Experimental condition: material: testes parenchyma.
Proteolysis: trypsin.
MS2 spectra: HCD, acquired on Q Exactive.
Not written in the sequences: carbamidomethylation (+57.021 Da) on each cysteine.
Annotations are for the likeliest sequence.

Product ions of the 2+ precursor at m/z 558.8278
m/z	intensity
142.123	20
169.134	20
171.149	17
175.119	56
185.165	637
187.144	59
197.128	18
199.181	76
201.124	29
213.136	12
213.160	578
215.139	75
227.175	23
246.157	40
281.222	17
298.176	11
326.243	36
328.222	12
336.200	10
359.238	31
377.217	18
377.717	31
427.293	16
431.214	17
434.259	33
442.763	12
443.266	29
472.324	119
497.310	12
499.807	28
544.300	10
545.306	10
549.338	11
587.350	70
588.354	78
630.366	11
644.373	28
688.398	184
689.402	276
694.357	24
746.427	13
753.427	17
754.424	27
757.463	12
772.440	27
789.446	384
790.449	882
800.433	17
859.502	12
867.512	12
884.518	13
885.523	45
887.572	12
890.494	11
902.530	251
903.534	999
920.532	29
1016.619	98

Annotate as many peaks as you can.
* 175.119 = y1 +R
* 587.350 = y4 +QQR
* 688.398 = y5 +T
* 789.446 = y6 +T
* 902.530 = y7 +L
* 215.139 = b2 +TI
* 328.222 = b3 +L
* 884.518 = y7-H2O
* 442.763 = y7-H2O++
* 197.128 = b2-H2O
* 187.144 = a2

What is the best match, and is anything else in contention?
TILTTQQRR, probability 0.95

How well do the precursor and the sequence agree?
The expected m/z is 558.8278, making the error -0.1 ppm.